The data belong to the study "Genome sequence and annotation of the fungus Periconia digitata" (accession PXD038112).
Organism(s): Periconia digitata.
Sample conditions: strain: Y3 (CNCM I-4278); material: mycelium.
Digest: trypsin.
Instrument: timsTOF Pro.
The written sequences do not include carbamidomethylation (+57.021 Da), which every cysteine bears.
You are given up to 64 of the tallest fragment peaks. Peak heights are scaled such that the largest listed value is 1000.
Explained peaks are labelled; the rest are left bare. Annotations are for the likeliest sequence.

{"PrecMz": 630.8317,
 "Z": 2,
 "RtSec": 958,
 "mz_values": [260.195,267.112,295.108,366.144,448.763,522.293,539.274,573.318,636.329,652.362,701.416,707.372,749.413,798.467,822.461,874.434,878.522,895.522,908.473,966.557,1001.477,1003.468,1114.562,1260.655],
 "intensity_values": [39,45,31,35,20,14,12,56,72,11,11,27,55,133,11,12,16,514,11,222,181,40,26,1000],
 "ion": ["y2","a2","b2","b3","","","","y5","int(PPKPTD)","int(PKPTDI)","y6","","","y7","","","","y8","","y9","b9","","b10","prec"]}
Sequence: MYAPPKPTDIK - near certain
Chemical formula: C58H93N13O16S
Calculated mass: 1259.6584 Da
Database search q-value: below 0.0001